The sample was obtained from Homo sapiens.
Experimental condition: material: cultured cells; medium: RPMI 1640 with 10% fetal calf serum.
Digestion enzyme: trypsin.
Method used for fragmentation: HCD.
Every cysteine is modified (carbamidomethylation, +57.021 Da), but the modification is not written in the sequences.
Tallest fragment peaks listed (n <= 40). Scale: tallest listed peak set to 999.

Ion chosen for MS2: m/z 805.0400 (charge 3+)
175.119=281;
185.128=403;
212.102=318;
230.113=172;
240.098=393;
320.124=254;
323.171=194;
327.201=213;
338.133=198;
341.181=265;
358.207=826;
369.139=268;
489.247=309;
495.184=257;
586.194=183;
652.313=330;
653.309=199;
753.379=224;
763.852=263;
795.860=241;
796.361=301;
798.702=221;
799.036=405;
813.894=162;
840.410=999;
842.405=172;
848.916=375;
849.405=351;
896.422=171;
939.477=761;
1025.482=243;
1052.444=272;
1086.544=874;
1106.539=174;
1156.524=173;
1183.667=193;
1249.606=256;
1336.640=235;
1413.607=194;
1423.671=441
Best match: QQECGIAVLEQMENHGVMPNK via the M+1 peak
Assignment confidence: 70%
Other candidates: Q[Deamidated]QECGIAVLEQMENHGVMPNK (confidence 15%); something unlisted (confidence 15%)
Protein: Evolutionarily conserved signaling intermediate in Toll pathway, mitochondrial (ECSIT, Q9BQ95)
Protein positions: 157-177
Fragment ions (best match): internal-IA (185.128); internal-PN (212.102); b2-NH3 (240.098); y6^2 (323.171); y3-NH3 (341.181); y3 (358.207); b3-NH3 (369.139); y4 (489.247); b5-NH3 (586.194); y13^2 (763.852); precursor-H2O^3 (798.702); precursor-NH3^3 (799.036); y15-NH3^2 (840.410); y15^2 (848.916); y9 (1025.482); y10 (1156.524); y12 (1413.607)